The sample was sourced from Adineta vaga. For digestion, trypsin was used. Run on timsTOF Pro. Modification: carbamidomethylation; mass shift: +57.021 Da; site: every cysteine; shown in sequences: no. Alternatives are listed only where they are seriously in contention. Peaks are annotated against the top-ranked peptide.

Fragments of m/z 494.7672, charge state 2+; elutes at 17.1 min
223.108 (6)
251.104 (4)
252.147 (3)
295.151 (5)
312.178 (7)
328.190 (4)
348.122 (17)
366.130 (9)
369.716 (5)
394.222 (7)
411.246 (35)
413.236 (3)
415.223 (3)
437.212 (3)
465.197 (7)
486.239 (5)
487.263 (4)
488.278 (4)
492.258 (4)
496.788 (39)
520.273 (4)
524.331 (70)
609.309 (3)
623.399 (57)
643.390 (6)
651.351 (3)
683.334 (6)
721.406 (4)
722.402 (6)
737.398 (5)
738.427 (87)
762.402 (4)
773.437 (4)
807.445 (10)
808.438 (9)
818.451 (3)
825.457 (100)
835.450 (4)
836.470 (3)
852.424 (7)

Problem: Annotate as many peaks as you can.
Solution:
312.178: y2 +HR
411.246: y3 +V
524.331: y4 +L
623.399: y5 +V
738.427: y6 +D
369.716: y6++
825.457: y7 +S
413.236: y7++
251.104: b2 +YS
366.130: b3 +D
465.197: b4 +V
295.151: y2-NH3
394.222: y3-NH3
721.406: y6-NH3
807.445: y7-H2O
808.438: y7-NH3
348.122: b3-H2O
223.108: a2
328.190: internal DVL

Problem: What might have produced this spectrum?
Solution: YSDVLVHR [confident]

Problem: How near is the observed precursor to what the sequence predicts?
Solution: Expected m/z 494.7642; deviation +6.1 ppm.

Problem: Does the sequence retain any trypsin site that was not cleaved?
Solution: Zero missed sites.